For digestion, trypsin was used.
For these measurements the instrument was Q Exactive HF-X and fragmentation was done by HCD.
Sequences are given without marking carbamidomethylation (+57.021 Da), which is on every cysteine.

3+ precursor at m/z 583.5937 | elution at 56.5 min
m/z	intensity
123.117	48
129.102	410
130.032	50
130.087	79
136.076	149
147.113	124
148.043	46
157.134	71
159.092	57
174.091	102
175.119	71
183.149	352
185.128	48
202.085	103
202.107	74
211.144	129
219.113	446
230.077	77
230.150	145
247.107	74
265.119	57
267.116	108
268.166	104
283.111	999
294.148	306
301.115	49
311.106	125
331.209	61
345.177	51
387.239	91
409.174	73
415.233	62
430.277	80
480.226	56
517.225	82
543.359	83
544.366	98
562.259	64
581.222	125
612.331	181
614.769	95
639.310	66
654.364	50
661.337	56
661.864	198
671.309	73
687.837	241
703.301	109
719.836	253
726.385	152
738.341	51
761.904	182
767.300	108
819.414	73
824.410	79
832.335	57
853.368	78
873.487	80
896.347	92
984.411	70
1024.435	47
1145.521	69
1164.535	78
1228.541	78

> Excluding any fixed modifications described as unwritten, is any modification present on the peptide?
Yes, namely oxidation on M1 and oxidation on M13.

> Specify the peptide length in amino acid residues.
Peptide length = 14 residues.

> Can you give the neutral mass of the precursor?
By the relation M = (m/z − 1.00728) × 3, M is 1747.759 Da.

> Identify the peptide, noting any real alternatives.
M[+15.9949]YPLGFKEWGDDM[+15.9949]K, 0.99

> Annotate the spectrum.
283.11 a2 | 129.10 y1-H2O | 294.15 y2 | 719.84 y12 2+ | 687.84 y12-CH4SO 2+ | 136.08 imm Y | 230.15 y2-CH4SO | 581.22 y5 | 311.11 b2 | 147.11 y1 | 703.30 y6-CH4SO | 767.30 y6 | 268.17 int(PLG) | 614.77 y10 2+ | 896.35 y7 | 517.23 y5-CH4SO | 130.09 y1-NH3 | 1228.54 y10 | 1164.54 y10-CH4SO | 247.11 b2-CH4SO | 671.31 y11 2+ | 409.17 y3 | 639.31 y11-CH4SO 2+ | 562.26 parent-CH4SO 3+ | 415.23 int(PLGF) | 159.09 imm W | 480.23 y12 3+ | 661.34 b6-CH4SO | 345.18 y3-CH4SO | 1024.44 y8